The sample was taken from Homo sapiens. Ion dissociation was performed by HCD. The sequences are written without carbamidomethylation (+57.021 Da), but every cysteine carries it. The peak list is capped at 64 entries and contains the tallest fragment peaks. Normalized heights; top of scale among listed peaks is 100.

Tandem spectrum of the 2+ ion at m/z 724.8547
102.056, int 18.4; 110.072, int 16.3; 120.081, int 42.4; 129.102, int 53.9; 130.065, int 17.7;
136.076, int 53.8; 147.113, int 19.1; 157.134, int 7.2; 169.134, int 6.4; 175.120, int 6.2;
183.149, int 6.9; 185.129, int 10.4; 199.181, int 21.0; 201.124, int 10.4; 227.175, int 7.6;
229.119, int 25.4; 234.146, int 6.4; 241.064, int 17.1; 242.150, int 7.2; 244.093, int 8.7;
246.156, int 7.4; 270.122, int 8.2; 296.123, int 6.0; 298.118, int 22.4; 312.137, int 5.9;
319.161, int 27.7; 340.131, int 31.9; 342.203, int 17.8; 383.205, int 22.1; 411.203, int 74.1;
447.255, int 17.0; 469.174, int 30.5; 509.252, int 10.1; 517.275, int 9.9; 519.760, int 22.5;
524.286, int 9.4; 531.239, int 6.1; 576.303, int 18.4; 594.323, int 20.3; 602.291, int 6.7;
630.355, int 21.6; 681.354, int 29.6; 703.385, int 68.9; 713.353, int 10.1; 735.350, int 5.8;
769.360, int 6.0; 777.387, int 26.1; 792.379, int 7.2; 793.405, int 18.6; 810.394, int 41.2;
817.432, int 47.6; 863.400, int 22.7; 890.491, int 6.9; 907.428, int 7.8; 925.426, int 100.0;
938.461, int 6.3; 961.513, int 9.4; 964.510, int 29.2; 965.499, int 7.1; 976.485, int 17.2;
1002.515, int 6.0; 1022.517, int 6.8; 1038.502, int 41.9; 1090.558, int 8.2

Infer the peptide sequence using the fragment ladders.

For the precursor at m/z 724.8547 in charge state 2+, the neutral mass is 1447.695 Da.

y fragments, read from the C-terminus, starting with one water and one proton (19.018):
y1 147.113: +128.095 = K
y3 319.161: +172.048 = a gap that may be D + G (this step gives no order)
y4 447.255: +128.094 = K
y5 594.323: +147.068 = F
y6 681.354: +87.031 = S
y7 810.394: +129.040 = E
y8 925.426: +115.032 = D
y9 1038.502: +113.076 = L/I
Going from the last y ion to the whole peptide (MH+): 410.20 = a gap, left open

b ladder from the N-terminus, baseline proton = 1.007:
b(n) 298.118: +297.111 = a gap, left open
b(n) 411.203: +113.085 = L/I
b(n) 524.286: +113.083 = L/I

Combined: [297.111 Da]LLDESFK[172.048 Da]K. These steps give only the mass of each gap. Leu and Ile weigh the same, so both are written L.

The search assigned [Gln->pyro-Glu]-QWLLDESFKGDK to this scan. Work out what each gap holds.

Gap 297.111 -> [Gln->pyro-Glu]-QW (297.111)
Gap 172.048 -> GD (172.048)
Its calculated mass is 1447.698 Da, and the precursor gives 1447.695.

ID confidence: 99%
Peak identities:
immonium E 102.06
immonium F 120.08
y1-H2O+ 129.10
y1+ 147.11
internal LL-CO 199.18
internal LD-CO 201.12
internal LL 227.18
internal LD 229.12
a2+ 270.12
b2+ 298.12
y3+ 319.16
internal LLD 342.20
a3+ 383.21
b3+ 411.20
y4+ 447.26
y9++ 519.76
b4+ 524.29
y10++ 576.30
y5+ 594.32
y6+ 681.35
y7-H2O+ 792.38
y7+ 810.39
y8+ 925.43
y9+ 1038.50